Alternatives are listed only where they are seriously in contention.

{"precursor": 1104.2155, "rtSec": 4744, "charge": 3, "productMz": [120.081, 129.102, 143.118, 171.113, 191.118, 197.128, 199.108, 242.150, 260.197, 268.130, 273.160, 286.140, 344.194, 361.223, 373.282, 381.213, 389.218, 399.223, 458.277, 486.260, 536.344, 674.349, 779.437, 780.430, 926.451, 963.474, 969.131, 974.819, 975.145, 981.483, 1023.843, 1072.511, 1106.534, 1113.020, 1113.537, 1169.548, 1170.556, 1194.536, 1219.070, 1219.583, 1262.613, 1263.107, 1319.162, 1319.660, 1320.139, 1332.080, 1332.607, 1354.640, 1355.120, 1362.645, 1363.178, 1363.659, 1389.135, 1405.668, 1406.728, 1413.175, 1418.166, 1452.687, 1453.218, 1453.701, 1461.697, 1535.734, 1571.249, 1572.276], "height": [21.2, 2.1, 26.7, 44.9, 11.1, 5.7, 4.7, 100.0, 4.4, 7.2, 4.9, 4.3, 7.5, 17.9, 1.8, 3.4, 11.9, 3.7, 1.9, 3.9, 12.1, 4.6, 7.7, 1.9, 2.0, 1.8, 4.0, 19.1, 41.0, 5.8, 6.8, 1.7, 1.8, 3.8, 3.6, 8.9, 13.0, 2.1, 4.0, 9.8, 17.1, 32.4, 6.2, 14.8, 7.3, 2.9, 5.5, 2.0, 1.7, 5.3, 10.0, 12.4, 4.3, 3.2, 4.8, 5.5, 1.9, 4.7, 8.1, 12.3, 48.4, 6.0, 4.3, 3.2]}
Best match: GIAFPTSISVNNC[+57.0215]VC[+57.0215]HFSPLKSDQDYILK
ID confidence: very strong
PTMs: carbamidomethylation on C13 and carbamidomethylation on C15; Monoisotopic mass: 3309.6162 Da; From protein: Proliferation-associated protein 2G4 (PA2G4, Q9UQ80); Order not fixed by the main ion series: G1-I2, N11-F17, S18-K21, S22-D23, Q24-D25, L28-K29
Matched peaks: 260.197 y2; 373.282 y3; 536.344 y4; 779.437 y6; 981.483 y8; 1406.728 y12; 1169.548 y19(2+); 1219.070 y20(2+); 1262.613 y21(2+); 1319.162 y22(2+); 1362.645 y23(2+); 1413.175 y24(2+); 1461.697 y25(2+); 171.113 b2; 242.150 b3; 389.218 b4; 674.349 b7; 129.102 y1-18; 381.213 y6-18(2+); 963.474 y8-18; 1452.687 y25-18(2+); 1453.218 y25-17(2+); 143.118 a2; 361.223 a4; 199.108 int. PT; 268.130 int. PTS-18; 286.140 int. PTS; 399.223 int. PTSI; 120.081 F immonium; 1263.107 y21(2+) iso1; 1319.660 y22(2+) iso1

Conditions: Organism of origin: Homo sapiens. Conditions of this sample: extract: whole proteome; method: triplex SILAC (light/medium/heavy), basic reversed-phase fractionation, Q Exactive; silac mix: light DMSO, medium lenalidomide 1 uM, heavy lenalidomide 10 uM; fraction: 01. enzyme=trypsin. How were the ions fragmented? By HCD.